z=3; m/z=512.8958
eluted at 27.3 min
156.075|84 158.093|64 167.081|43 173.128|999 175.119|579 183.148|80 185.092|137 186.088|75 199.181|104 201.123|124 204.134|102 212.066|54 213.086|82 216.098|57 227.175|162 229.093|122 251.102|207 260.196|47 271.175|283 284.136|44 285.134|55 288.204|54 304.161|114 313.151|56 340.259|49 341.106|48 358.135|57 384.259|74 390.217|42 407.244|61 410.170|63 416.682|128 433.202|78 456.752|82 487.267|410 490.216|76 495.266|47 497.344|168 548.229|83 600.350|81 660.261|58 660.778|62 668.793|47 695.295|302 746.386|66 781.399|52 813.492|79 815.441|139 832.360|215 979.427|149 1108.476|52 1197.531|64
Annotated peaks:
mz,ion
173.13,a2
175.12,y1
695.30,y5
832.36,y6
979.43,y7
416.68,y6++
201.12,b2
229.09,internal-NN
304.16,y2
548.23,y4
433.20,y3
490.22,y7++
158.09,y1-NH3
660.26,y10-NH3++
358.14,internal-NNE
285.13,internal-FH
1108.48,y8
Top candidate: SLNNEFHFDEER, probability 99%
Modified residues: none; Molecular formula: C66H93N19O24; Theoretical neutral mass: 1535.6641 Da; Share of listed intensity explained: 50%; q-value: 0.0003; Order taken from the database: S1-L2

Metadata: BioID proximity labelling in gametocytes, streptavidin enrichment of biotinylated proteins, then LC-MS/MS proteomics. Recorded for this sample: organism: Plasmodium falciparum. The digestion used trypsin. Ions fragmented via HCD.